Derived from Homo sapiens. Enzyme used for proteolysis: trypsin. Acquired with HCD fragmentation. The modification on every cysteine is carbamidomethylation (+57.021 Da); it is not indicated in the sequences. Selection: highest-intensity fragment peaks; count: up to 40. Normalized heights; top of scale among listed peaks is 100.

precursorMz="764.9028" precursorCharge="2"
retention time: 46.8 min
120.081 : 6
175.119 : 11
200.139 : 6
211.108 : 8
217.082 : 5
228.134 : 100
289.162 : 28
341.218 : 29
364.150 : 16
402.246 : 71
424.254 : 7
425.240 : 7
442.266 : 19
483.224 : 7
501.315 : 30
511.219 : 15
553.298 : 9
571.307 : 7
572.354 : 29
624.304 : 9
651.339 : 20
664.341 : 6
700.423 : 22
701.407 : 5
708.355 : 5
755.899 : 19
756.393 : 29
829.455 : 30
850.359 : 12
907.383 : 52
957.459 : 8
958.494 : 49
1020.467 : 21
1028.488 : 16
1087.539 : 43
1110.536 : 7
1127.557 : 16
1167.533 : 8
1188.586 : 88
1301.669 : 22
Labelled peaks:
  228.134 b2
  1188.586 y10
  402.246 y3
  958.494 y8
  1087.539 y9
  501.315 y4
  829.455 y7
  341.218 b3
  572.354 y5
  756.393 p-NH3++
  289.162 y2
  1301.669 y11
  651.339 y11++
  442.266 b4
  755.899 p-H2O++
  1127.557 b10
  1028.488 b9
  175.119 y1
  553.298 b5-H2O
  211.108 b2-NH3
  957.459 b8
  424.254 b4-H2O
  571.307 b5
  425.240 b4-NH3
  1110.536 b10-NH3
  200.139 a2
  708.355 y12++
Leading candidate: LNITEEQQ(deam)AVLNR [0.90] / LNITEEQ(deam)QAVLNR [0.10]
Molecular formula: C64H109N19O24
Monoisotopic mass: 1527.7893 Da
Intensity explained: 79%
Bond coverage: 11 of 12
Source protein: Echinoderm microtubule-associated protein-like 1 (EML1, O00423)
Protein positions: 66-78
Measured neutral mass: 1527.791 Da
Order not fixed by the main ion series: Q7-Q8
Likely co-fragmented peptide: TDFFIGGEEGMAEK [z=2] - b2 217.082, b3 364.150, b4 511.219, b5 624.304, y8 850.359, y9 907.383, y10 1020.467, y11 1167.533